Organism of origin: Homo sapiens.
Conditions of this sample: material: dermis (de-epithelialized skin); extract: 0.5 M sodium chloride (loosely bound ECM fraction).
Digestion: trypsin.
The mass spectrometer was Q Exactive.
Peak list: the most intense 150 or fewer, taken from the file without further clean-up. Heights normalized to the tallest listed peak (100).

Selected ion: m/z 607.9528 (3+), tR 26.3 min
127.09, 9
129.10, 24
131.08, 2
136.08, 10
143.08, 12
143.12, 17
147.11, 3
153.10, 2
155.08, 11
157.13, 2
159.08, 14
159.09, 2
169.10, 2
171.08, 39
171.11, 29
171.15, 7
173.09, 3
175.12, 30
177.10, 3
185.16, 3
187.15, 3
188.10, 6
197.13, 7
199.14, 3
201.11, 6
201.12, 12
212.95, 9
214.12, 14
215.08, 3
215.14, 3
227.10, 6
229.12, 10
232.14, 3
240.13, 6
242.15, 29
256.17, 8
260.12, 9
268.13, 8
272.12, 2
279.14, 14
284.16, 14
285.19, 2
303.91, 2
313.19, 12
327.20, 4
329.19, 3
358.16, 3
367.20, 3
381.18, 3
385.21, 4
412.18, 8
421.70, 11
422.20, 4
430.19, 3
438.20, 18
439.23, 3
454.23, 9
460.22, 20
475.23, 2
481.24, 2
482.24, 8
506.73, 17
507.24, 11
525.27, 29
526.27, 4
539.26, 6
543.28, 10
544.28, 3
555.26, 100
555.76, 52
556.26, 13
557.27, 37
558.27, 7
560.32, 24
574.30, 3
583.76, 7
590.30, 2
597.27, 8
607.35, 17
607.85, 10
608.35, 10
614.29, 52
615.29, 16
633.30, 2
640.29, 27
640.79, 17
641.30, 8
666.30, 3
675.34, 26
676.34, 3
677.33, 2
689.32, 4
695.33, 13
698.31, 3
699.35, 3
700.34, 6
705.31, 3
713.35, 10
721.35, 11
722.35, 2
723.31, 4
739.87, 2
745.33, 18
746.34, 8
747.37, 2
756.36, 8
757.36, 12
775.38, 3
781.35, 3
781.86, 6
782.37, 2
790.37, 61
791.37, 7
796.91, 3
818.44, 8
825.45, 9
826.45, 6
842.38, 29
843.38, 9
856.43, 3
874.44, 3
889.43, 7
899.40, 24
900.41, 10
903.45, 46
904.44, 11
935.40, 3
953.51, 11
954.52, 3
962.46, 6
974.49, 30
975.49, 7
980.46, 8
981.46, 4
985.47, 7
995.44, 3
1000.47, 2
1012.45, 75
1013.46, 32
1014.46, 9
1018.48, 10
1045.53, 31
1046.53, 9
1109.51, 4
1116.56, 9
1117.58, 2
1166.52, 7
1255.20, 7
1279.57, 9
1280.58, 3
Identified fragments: 175.12: y1 +R; 460.22: y4 +P[+15.9949]GD; 557.27: y5 +P; 279.14: y5++; 614.29: y6 +G; 745.33: y7 +M; 842.38: y8 +P; 421.70: y8++; 899.40: y9 +G; 1012.45: y10 +P[+15.9949]; 506.73: y10++; 1109.51: y11 +P; 555.26: y11++; 1166.52: y12 +G; 583.76: y12++; 1279.57: y13 +P[+15.9949]; 640.29: y13++; 781.86: y16++ +P[+15.9949]GL; 159.08: b2 +TG; 260.12: b3 +T; 430.19: b5 +P[+15.9949]G; 543.28: b6 +L; 713.35: b8 +P[+15.9949]G; 980.46: b11 +PP[+15.9949]G; 539.26: y5-H2O; 597.27: y6-NH3; 412.18: b5-H2O; 525.27: b6-H2O; 695.33: b8-H2O; 962.46: b11-H2O; 131.08: a2; 127.09: internal GP-CO; 143.08: internal P[+15.9949]G-CO; 143.12: internal GL-CO; 155.08: internal GP; 171.08: internal P[+15.9949]G; 171.11: internal GL; 268.13: internal P[+15.9949]GP; 272.12: internal GTP[+15.9949]; 284.16: internal P[+15.9949]GL; 381.18: internal P[+15.9949]GPP[+15.9949]; 385.21: internal TP[+15.9949]GL; 438.20: internal P[+15.9949]GPP[+15.9949]G; 454.23: internal P[+15.9949]GLP[+15.9949]G; 422.20: y8++ M+1; 526.27: b6-H2O M+1; 544.28: b6 M+1; 555.76: y11++ M+1; 556.26: y11++ M+2; 558.27: y5 M+1; 615.29: y6 M+1; 640.79: y13++ M+1; 746.34: y7 M+1; 782.37: y16++ M+1; 843.38: y8 M+1; 900.41: y9 M+1; 981.46: b11 M+1; 1013.46: y10 M+1; 1014.46: y10 M+2; 1280.58: y13 M+1
Peptide: TGTP[+15.9949]GLP[+15.9949]GPP[+15.9949]GPMGPP[+15.9949]GDR, 75%